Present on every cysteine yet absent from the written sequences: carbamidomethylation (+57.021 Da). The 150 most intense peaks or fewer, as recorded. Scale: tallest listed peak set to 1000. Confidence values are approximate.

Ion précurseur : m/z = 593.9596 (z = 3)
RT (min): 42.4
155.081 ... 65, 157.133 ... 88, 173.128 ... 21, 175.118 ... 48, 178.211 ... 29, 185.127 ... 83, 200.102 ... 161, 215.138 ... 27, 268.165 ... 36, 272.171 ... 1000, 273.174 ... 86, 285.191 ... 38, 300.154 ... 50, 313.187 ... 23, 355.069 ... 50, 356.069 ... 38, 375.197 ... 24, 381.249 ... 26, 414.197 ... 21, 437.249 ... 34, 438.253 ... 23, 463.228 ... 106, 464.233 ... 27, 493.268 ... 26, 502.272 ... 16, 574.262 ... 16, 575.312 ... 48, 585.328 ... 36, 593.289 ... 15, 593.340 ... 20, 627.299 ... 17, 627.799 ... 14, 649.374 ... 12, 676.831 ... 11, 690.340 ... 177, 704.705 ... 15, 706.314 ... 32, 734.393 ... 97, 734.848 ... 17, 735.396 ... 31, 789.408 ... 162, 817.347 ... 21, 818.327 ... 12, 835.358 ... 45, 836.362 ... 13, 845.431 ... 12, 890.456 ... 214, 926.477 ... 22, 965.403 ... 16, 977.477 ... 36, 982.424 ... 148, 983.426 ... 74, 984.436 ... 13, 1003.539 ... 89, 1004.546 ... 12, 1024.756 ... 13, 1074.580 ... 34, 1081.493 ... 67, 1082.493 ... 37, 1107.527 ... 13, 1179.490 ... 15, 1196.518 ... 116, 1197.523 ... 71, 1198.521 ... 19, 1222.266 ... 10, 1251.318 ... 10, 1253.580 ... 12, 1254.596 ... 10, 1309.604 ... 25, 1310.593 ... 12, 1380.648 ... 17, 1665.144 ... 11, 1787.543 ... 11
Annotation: 175.118 y1 +R | 272.171 y2 +P | 734.393 y6 | 977.477 y8 +NE | 1253.580 y10 +FE | 627.299 y10 2+ | 676.831 y11 2+ +V | 200.102 b3 +GAA | 313.187 b4 +L | 845.431 y7-H2O | 285.191 a4 | 300.154 internal-ALD | 463.228 internal-PHID | 273.174 y2 isotope | 464.233 internal-PHID isotope | 627.799 y10 2+ isotope | 735.396 y6 isotope
Likeliest peptide: GAALDVFENEPHIDPR
Certainty: 0.99
Not ruled out: none close
Mods: none; Calculated monoisotopic mass: 1778.8588 Da; Mass error: -1.0 ppm; Cleavages seen: 8 of 15; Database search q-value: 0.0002; Protein: D-isomer specific 2-hydroxyacid dehydrogenase NAD-binding protein (MSMEI_2469, I7G083); Position in protein: 256-271; Organism: Mycolicibacterium smegmatis; Order not fixed by the main ion series: G1-A3, F7-E8, N9-E10, P11-D14
Probably mixed in: LALTVDSLAER, charge 2, m/z 594.34; its peaks: 185.127 b2 | 375.197 y3 | 575.312 y5 | 690.340 y6 | 789.408 y7 | 890.456 y8 | 1003.539 y9 | 1074.580 y10

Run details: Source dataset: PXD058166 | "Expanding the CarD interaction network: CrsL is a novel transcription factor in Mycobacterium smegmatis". The sample was sourced from Mycolicibacterium smegmatis. Digest: trypsin. Acquisition: HCD on Orbitrap Fusion Lumos.